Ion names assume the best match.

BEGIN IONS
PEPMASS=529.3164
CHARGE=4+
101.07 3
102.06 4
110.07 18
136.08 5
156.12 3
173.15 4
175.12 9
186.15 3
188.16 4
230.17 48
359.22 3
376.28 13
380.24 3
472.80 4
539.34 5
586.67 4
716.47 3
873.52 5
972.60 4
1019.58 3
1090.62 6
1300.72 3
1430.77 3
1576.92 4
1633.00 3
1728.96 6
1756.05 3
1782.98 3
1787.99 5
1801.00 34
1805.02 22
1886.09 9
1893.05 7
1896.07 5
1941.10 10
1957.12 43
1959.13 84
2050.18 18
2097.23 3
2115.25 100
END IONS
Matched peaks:
376.28 y1
539.34 y2
1756.05 y8
359.22 b1
716.47 b2
102.06 imm E
136.08 imm Y
230.17 whole tag
Peptide: [TMT6plex]-EK[TMT6plex]VNK[TMT6plex]C[Carbamidomethyl]EYK[TMT6plex] - 0.90
Modifications: a TMT 6/10/11-plex tag on the N-terminus, a TMT 6/10/11-plex tag on K2, a TMT 6/10/11-plex tag on K5, carbamidomethylation on C6 and a TMT 6/10/11-plex tag on K9; Bond coverage: 4 of 8; Protein: Bromodomain adjacent to zinc finger domain protein 1A (BAZ1A, Q9NRL2); Protein positions: 1481-1489; Organism: Homo sapiens; Order not fixed by the main ion series: V3-E7

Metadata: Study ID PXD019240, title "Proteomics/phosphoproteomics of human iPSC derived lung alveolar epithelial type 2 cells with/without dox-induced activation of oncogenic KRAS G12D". Origin (species): Homo sapiens. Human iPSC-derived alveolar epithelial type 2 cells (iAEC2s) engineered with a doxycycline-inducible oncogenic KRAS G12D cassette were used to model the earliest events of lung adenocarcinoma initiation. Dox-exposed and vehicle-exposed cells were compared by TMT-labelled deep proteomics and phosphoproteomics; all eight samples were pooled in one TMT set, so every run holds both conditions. Sample details: strain: iPSC line with NKX2-1 GFP and SFTPC tdTomato reporters; material: iPSC-derived alveolar epithelial type 2 cells; genotype: doxycycline-inducible KRAS G12D in AAVS1; extract: whole proteome; tmt mix: doxycycline vs vehicle. enzyme=trypsin. Data were collected on Q Exactive HF-X. Where isotope peaks gave a fragment's charge, it was converted to its singly charged m/z.